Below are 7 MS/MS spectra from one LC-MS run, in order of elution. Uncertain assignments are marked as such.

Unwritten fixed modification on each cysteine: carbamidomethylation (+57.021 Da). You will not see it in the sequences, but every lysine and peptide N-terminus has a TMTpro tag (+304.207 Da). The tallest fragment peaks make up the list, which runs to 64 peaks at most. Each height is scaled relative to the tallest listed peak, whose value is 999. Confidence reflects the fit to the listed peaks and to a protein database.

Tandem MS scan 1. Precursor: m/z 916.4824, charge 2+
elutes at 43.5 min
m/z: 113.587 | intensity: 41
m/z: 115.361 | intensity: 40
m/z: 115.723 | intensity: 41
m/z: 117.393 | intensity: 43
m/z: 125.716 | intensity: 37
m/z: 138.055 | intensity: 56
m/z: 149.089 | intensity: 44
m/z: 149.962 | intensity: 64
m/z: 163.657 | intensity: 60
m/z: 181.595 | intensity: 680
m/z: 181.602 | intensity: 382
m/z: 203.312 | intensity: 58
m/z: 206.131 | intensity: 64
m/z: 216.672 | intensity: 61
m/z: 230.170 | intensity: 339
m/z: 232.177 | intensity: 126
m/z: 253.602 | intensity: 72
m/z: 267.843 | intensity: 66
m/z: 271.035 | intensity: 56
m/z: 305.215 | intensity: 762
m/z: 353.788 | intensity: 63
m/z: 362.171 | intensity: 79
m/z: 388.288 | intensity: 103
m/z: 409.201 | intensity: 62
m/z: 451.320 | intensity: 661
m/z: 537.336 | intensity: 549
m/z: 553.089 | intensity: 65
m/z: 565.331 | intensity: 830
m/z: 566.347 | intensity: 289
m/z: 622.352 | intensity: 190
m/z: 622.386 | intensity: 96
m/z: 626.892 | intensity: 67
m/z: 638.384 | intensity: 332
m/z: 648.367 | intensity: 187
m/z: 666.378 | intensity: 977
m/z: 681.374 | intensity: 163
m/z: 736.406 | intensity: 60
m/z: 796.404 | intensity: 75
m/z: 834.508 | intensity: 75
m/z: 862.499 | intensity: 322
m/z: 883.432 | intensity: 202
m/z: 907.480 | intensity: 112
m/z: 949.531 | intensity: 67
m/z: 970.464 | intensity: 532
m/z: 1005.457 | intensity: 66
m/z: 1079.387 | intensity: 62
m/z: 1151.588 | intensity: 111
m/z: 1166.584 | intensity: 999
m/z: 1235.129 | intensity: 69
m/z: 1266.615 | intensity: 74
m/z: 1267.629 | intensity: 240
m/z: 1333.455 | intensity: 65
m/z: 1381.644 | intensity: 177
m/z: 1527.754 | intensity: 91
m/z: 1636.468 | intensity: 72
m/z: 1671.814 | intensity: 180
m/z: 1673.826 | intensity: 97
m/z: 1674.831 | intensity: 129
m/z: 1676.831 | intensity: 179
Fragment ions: whole tag 305.215, YTP internal 362.171, y1 451.320, a2 537.336, b2 565.331, y2 566.347, a3 638.384, b3-H2O 648.367, b3 666.378, y3 681.374, y4 796.404, a5 834.508, b5 862.499, y5 883.432, p-H2O++ 907.480, b6 949.531, y6 970.464, b8 1151.588, y8 1166.584, b9 1266.615, y9 1267.629, b10 1381.644
First choice: PYTPVSSDDDK (99%)
Bond coverage: 8 of 10
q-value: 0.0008
Taxon: Mus musculus
Neutral mass: 1830.950 Da
Order not fixed by the main ion series: P1-Y2, P4-V5

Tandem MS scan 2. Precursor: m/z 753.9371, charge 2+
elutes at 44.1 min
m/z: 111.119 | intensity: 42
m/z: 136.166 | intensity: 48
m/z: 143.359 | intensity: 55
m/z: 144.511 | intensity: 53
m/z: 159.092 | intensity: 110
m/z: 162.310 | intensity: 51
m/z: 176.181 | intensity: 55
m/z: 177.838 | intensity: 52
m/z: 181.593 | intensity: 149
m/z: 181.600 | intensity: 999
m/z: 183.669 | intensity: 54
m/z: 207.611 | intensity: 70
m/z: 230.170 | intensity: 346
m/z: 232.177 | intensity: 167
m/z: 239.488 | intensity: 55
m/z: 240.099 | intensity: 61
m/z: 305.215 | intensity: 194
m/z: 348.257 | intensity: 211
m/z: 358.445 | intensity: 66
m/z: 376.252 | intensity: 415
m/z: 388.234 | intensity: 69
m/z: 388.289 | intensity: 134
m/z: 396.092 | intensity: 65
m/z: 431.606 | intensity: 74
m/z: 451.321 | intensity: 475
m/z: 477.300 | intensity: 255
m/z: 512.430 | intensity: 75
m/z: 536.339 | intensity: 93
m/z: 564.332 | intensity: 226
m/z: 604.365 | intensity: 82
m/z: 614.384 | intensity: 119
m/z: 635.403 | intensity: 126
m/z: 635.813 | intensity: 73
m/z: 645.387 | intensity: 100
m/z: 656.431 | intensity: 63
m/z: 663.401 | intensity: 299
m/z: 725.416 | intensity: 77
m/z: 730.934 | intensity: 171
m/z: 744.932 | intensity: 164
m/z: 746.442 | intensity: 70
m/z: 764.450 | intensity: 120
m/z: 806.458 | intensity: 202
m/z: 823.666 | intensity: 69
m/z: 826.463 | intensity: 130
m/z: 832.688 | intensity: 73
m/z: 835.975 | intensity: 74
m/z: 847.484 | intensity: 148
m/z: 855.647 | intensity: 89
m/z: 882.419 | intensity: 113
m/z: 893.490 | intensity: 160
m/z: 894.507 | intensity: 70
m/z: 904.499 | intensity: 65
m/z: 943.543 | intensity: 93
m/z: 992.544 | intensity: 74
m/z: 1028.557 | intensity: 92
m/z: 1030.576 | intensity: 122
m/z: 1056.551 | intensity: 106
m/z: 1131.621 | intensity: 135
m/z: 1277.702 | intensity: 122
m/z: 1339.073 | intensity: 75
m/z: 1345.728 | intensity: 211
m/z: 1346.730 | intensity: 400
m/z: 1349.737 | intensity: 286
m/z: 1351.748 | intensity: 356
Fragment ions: whole tag 305.215, a1 348.257, b1 376.252, y1 451.321, b2 477.300, a3 536.339, b3 564.332, y2 614.384, a4 635.403, b4-H2O 645.387, b4 663.401, y3-H2O 725.416, p-H2O++ 744.932, b5-H2O 746.442, b5 764.450, y4-H2O 826.463, b6 893.490, b6 iso1 894.507, y5 943.543, a7 1028.557, y6 1030.576, b7 1056.551, y7 1131.621
First choice: ATSVTT(fo)YK (90%)
Bond coverage: 7 of 7
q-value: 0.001
Taxon: Mus musculus
Neutral mass: 1505.860 Da
Order not fixed by the main ion series: none

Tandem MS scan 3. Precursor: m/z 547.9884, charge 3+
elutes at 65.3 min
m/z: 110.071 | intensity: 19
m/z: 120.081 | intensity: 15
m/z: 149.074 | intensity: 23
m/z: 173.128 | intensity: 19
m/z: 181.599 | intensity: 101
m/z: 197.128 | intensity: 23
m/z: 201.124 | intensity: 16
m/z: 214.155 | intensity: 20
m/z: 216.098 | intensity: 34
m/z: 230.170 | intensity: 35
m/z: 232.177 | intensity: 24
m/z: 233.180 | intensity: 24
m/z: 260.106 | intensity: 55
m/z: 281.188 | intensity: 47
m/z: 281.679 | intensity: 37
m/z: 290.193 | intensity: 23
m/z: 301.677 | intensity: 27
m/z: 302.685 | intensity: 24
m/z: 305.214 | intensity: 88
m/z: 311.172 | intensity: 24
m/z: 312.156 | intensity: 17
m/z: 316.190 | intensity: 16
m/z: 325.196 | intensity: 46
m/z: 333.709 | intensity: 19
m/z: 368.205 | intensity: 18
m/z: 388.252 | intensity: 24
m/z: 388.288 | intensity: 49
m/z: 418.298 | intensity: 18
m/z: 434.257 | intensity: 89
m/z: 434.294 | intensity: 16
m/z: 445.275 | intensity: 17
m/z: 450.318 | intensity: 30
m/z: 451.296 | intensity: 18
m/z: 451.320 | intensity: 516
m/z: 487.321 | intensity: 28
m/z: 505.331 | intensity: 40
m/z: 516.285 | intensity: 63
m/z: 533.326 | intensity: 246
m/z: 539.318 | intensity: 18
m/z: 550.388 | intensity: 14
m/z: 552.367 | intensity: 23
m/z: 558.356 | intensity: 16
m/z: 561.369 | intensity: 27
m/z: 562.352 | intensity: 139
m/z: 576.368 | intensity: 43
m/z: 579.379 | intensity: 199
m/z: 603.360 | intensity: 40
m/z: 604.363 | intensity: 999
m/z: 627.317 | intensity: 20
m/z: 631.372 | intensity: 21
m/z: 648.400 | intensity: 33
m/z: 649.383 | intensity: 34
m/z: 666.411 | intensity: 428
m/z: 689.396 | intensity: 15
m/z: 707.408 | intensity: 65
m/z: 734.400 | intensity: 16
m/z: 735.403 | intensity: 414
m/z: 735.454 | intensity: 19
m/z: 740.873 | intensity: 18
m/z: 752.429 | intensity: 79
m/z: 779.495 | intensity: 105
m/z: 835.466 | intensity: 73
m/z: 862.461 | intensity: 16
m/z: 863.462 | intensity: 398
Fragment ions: IS-CO internal 173.128, IS internal 201.124, SQ internal 216.098, MQ internal 260.106, y2-NH3++ 281.679, y2++ 290.193, whole tag 305.214, y3-NH3++ 325.196, y3++ 333.709, b1 434.257, y1-NH3 434.294, y5-H2O++ 445.275, y1 451.320, a2 505.331, b2 533.326, y2-H2O 561.369, y2-NH3 562.352, a3 576.368, y2 579.379, b3 604.363, y3-H2O 648.400, y3-NH3 649.383, y3 666.411, a4 707.408, b4 735.403, y4 779.495, a5 835.466, b5 863.462
First choice: T(fo)VAMQISQK (90%)
Bond coverage: 8 of 8
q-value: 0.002
Taxon: Mus musculus
Neutral mass: 1640.943 Da
Order not fixed by the main ion series: none

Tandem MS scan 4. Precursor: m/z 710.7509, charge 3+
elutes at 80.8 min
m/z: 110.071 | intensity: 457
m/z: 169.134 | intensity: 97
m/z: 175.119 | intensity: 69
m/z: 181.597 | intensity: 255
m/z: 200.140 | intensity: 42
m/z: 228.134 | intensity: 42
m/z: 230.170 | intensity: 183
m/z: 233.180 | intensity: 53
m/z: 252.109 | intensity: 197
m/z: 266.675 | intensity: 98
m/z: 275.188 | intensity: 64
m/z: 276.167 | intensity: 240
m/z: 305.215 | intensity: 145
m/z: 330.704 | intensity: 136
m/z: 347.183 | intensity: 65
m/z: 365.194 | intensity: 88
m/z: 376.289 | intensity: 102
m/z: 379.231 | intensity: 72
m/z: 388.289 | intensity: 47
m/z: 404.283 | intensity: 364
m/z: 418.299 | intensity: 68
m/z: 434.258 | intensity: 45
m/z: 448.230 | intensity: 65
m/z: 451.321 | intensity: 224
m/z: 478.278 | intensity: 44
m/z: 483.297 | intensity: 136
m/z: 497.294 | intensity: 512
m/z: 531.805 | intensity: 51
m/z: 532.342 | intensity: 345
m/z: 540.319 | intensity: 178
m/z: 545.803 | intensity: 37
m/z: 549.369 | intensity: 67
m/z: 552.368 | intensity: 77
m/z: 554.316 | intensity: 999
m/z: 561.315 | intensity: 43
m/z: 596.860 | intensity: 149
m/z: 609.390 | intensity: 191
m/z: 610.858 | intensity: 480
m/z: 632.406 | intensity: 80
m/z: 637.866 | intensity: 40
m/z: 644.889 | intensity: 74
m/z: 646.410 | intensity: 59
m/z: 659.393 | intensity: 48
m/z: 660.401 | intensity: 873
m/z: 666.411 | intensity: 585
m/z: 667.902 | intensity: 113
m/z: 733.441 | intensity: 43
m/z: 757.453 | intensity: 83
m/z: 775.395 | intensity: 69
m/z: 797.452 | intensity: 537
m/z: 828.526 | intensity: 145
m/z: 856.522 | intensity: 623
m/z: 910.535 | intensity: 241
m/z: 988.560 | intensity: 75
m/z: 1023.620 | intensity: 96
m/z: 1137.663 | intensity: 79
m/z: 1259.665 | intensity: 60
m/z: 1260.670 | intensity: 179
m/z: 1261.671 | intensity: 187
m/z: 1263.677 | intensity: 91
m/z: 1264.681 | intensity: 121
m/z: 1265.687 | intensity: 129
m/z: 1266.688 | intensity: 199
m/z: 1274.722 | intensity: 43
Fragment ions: immonium H 110.071, NL-CO internal 200.140, NL internal 228.134, HN internal 252.109, whole tag 305.215, HNL internal 365.194, a1 376.289, b1 404.283, PVHN internal 448.230, y1 451.321, HNLL internal 478.278, b6++ 497.294, b2 532.342, b7-NH3++ 545.803, y2 552.368, b7++ 554.316, PVHNL internal 561.315, y3 609.390, b8++ 610.858, a3 632.406, y9++ 637.866, b3 660.401, y4 666.411, b4 757.453, y5 797.452, a5 828.526, b5 856.522, y6 910.535, y7 1023.620, y8 1137.663, y9 1274.722
First choice: VQQPVHNLLMGGTK (99%)
Bond coverage: 13 of 13
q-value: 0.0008
Taxon: Mus musculus
Neutral mass: 2129.231 Da
Peptide ends: one end was not made by the enzyme
Order not fixed by the main ion series: none

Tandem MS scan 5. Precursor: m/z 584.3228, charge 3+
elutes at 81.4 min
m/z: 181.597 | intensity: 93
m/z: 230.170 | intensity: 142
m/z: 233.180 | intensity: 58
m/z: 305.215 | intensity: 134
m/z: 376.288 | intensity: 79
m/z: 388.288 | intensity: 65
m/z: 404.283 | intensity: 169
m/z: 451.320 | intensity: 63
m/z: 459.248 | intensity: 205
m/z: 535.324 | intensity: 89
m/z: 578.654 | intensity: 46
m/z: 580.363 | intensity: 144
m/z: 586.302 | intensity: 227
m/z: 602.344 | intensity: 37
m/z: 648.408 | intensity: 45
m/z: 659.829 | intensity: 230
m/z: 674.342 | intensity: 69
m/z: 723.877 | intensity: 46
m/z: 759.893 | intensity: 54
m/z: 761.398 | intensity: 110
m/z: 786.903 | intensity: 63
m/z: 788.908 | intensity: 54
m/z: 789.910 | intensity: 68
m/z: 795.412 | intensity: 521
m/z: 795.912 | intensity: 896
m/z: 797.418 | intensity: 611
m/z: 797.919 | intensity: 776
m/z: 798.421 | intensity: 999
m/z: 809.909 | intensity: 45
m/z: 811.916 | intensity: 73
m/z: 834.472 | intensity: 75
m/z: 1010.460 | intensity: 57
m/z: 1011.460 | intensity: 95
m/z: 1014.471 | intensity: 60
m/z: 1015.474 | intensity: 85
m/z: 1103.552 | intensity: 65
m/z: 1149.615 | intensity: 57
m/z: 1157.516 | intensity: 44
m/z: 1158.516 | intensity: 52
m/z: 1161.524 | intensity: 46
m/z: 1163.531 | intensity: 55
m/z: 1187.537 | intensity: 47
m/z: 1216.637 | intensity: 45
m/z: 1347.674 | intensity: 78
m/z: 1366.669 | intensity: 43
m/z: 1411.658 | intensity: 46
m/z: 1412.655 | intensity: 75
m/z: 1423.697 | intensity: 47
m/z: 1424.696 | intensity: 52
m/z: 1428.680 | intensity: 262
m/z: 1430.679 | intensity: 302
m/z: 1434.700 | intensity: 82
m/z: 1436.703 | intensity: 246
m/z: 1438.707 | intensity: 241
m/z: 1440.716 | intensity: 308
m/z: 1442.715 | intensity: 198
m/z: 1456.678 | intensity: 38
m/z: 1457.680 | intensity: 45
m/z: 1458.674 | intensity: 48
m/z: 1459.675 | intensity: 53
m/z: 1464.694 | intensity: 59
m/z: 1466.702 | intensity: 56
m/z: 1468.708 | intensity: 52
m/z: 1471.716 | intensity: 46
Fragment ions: whole tag 305.215, a1 376.288, b1 404.283, y1 451.320, y5++ 459.248, b2 535.324, y2 602.344, b3 648.408, y9++ 674.342, b5 834.472, y7 1103.552, b8 1149.615, y8 1216.637, y9 1347.674
First choice: VMIGESIDEK with a sodium ion in place of a proton (+21.982 Da); the site is not settled (40%)
Neutral mass: 1749.947 Da

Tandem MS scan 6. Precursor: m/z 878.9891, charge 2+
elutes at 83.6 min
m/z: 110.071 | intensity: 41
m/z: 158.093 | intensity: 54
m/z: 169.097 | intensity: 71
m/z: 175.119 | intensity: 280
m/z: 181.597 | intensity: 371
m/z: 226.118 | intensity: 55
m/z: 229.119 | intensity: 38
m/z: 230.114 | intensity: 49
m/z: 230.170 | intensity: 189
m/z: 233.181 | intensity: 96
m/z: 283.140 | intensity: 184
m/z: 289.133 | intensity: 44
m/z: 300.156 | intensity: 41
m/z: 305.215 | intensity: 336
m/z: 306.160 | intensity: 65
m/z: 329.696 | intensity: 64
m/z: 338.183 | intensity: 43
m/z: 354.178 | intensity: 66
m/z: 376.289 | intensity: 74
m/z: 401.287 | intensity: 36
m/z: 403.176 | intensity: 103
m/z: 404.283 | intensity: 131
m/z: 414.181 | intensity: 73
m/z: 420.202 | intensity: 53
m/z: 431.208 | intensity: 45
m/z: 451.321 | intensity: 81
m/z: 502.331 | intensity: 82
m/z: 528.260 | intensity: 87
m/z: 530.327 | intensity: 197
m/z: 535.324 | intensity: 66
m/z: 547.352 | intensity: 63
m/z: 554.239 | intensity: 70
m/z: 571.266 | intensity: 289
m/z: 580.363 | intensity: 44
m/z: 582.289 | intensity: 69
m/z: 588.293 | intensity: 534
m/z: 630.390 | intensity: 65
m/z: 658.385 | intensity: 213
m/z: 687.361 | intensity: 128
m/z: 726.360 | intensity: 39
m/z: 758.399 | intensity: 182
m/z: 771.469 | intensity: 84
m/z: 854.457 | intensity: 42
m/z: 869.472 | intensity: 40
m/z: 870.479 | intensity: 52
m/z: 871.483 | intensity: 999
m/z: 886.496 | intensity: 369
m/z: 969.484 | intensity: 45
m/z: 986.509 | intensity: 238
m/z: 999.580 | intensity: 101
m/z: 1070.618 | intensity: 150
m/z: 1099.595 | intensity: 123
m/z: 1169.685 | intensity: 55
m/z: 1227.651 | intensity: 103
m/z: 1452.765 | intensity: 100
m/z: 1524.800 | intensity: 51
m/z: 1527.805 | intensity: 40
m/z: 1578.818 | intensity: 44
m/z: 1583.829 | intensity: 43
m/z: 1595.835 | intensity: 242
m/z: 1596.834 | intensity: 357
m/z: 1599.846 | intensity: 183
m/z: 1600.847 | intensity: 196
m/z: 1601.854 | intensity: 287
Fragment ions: y1-NH3 158.093, PA internal 169.097, y1 175.119, ID internal 229.119, PAN internal 283.140, y2-NH3 289.133, DIA internal 300.156, whole tag 305.215, y2 306.160, y3-NH3 403.176, PANM internal 414.181, y3 420.202, a2 502.331, b2 530.327, y5-NH3 571.266, y5 588.293, a3 630.390, b3 658.385, y6 687.361, y7 758.399, b4 771.469, y8-NH3 854.457, b5-NH3 869.472, p-NH3++ 870.479, y8 871.483, b5 886.496, y9-NH3 969.484, y9 986.509, b6 999.580, b7 1070.618, y10 1099.595, b8 1169.685, y11 1227.651
First choice: PQQIDIAVPANMR (99%)
Bond coverage: 10 of 12
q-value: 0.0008
Taxon: Mus musculus
Neutral mass: 1755.964 Da
Order not fixed by the main ion series: P1-Q2, P9-A10

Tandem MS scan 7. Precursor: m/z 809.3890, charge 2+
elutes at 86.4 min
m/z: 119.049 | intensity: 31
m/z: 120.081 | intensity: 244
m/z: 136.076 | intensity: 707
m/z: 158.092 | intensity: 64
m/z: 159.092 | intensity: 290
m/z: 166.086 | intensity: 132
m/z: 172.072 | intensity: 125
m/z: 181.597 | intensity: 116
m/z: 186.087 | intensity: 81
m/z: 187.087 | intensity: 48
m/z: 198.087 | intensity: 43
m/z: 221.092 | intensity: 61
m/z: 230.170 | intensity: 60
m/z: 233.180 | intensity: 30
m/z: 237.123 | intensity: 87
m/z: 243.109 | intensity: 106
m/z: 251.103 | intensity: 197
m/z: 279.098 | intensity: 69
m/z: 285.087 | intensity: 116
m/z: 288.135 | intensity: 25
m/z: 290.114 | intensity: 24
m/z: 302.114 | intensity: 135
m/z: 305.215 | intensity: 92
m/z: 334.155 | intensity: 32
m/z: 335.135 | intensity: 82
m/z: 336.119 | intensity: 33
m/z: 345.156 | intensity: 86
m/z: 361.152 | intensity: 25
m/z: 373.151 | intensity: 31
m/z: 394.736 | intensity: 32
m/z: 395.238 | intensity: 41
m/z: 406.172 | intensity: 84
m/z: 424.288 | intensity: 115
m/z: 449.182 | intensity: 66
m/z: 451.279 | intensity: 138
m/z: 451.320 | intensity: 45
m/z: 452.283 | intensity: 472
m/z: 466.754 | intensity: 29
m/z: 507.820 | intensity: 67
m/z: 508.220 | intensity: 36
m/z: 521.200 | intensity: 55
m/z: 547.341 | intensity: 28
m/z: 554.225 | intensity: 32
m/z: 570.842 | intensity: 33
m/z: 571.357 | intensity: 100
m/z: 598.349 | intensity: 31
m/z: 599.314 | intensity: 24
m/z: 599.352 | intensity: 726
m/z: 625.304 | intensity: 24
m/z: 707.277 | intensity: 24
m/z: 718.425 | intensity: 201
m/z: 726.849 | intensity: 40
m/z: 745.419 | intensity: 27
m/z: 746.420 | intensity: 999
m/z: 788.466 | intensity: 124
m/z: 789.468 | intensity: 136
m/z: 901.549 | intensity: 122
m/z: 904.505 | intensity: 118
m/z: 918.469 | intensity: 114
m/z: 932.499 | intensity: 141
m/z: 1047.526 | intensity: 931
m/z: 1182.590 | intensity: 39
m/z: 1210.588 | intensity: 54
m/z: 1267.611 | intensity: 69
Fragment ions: immonium F 120.081, immonium Y 136.076, NA-CO internal 158.092, immonium W 159.092, y1 166.086, GN internal 172.072, NA internal 186.087, YG internal 221.092, y2 237.123, GNA internal 243.109, DY-CO internal 251.103, DY internal 279.098, WD internal 302.114, whole tag 305.215, FW internal 334.155, YGN internal 335.135, DYG internal 336.119, YGNA internal 406.172, a1 424.288, FWD internal 449.182, b1 452.283, y5-NH3 554.225, a2 571.357, b2 599.352, a3 718.425, b3 746.420, a4 904.505, b4 932.499, b5 1047.526, a6 1182.590, b6 1210.588, b7 1267.611
First choice: FFFWDYGNAF (99%)
Bond coverage: 9 of 9
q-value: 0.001
Taxon: Mus musculus
Neutral mass: 1616.763 Da
Peptide ends: one end was not made by the enzyme
Order not fixed by the main ion series: none

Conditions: The biological material was derived from Mus musculus. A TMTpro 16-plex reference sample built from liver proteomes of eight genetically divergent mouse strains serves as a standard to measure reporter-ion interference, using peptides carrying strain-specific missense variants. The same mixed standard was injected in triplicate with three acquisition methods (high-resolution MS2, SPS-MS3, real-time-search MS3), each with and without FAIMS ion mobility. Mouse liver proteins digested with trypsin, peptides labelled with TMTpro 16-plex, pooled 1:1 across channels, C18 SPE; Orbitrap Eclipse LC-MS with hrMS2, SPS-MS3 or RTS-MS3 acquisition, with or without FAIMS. Recorded for this sample: material: liver; mixed channels: liver from 8 mouse strains (129S1/SvImJ, A/J, C57BL/6J, CAST/EiJ, NOD/ShiLtJ, NZO/HlLtJ, PWK/PhJ, WSB/EiJ). Protease used: trypsin. Peptides were fragmented with HCD and the spectra were recorded on Orbitrap Eclipse.